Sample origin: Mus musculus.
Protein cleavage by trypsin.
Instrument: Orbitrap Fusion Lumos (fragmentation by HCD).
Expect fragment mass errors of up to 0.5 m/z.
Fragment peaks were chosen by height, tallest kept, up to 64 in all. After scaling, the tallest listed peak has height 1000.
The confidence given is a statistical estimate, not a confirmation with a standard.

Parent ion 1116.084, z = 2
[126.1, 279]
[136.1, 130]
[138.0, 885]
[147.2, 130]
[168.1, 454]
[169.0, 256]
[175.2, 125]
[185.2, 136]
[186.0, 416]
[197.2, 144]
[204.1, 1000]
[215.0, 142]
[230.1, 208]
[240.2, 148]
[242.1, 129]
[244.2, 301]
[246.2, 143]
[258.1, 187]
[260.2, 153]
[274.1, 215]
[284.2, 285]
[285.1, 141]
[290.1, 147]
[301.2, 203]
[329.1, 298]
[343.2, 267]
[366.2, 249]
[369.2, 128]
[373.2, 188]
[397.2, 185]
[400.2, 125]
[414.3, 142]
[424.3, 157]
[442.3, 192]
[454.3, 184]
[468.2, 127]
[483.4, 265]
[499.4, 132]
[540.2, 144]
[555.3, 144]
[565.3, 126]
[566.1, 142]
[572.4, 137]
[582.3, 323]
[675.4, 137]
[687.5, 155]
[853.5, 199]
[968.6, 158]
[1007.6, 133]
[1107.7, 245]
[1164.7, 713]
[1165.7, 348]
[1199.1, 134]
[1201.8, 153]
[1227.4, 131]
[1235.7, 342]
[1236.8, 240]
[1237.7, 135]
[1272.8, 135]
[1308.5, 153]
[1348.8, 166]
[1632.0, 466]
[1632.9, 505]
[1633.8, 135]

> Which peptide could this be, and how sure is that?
{"VTGALGTPADLAPVDVEFSFPK": 0.99}

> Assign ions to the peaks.
1164.7: y10 or b13, 1632.9: y15 13C, 1632.0: y15, 1235.7: y11, 582.3: b7-H2O, 244.2: y2, 329.1: b4, 1236.8: y11 13C, 230.1: a3, 301.2: a4, 853.5: y7, 442.3: b5, 373.2: y3-H2O, 258.1: b3, 1348.8: y12, 968.6: y8, 424.3: b5-H2O, 240.2: b3-H2O, 414.3: a5, 572.4: a7, 499.4: b6, 147.2: y1

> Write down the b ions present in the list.
b3, b4, b5 and b6.

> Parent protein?
Periaxin (Prx, O55103), residues 141 to 162.